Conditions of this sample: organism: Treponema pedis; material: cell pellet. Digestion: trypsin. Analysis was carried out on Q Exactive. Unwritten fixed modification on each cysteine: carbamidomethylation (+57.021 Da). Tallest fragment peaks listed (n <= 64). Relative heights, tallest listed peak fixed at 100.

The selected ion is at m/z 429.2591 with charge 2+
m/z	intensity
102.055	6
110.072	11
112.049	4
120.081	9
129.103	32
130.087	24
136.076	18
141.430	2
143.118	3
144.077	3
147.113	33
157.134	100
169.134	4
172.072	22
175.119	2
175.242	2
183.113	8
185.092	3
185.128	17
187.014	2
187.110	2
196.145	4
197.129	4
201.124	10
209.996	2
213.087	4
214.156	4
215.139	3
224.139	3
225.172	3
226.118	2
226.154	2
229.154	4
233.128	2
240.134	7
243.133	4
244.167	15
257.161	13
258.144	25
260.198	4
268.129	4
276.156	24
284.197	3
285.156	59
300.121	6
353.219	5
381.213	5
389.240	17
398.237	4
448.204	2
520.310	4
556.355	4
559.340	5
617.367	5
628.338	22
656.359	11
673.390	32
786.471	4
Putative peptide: ALNGLIEK (prob. 0.99)
Modified residues: none | Chemical formula: C38H68N10O12 | Monoisotopic mass: 856.5018 Da | Precursor mass error: +2.1 ppm | Observed mass: 856.504 Da
Assigned peaks:
- y1, 147.113
- y2, 276.156
- y3, 389.240
- y5, 559.340
- y6, 673.390
- y7, 786.471
- b2, 185.128
- y1-H2O, 129.103
- y1-NH3, 130.087
- y2-H2O, 258.144
- y6-NH3, 656.359
- a2, 157.134
- int(NG-CO), 144.077
- int(NG), 172.072
- int(IE-CO), 215.139
- int(IE), 243.133
- int(GLI), 284.197
- int(LNG), 285.156
- int(LNGL), 398.237
- Imm-E, 102.055